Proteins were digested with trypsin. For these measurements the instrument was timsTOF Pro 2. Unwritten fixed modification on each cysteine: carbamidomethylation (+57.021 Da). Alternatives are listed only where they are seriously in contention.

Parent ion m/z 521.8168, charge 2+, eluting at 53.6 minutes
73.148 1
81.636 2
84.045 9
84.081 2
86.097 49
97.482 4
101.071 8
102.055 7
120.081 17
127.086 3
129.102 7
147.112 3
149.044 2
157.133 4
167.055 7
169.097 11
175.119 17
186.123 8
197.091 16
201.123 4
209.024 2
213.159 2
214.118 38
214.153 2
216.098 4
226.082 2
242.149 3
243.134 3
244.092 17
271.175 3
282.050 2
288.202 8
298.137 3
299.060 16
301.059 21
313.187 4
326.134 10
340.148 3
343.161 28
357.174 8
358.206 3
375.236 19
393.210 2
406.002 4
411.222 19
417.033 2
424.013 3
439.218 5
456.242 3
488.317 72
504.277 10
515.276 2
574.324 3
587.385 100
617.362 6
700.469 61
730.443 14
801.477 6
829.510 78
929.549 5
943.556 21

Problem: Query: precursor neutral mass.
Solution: Mass (neutral) 1041.619 Da, computed as (m/z − 1.00728) × 2.

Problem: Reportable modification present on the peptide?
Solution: No, there is none to report.

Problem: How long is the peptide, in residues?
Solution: 9 residues in total.

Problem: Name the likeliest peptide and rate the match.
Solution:
1. VNELVLSIR	99%

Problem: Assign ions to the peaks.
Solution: 84.045: E-H2O immonium, 86.097: L/I immonium, 102.055: E immonium, 175.119: y1, 186.123: a2, 197.091: b2-NH3, 201.123: internal LS, 213.159: internal LV, 214.118: b2, 216.098: internal NE-CO, 226.082: internal NE-H2O, 243.134: internal EL, 244.092: internal NE, 271.175: y2-NH3, 288.202: y2, 326.134: b3-NH3, 343.161: b3, 357.174: internal NEL, 358.206: y3-NH3, 375.236: y3, 439.218: b4-NH3, 456.242: b4, 488.317: y4, 587.385: y5, 700.469: y6, 829.510: y7, 943.556: y8

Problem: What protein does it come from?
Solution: Elongation factor EFG domain-containing protein (GSPATT00019294001, A0DRB0), residues 480 to 488; the same sequence is also encoded elsewhere (other genes: 3).

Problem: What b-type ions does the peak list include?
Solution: b2, b3 and b4.

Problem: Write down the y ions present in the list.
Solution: y1, y2, y3, y4, y5, y6, y7 and y8.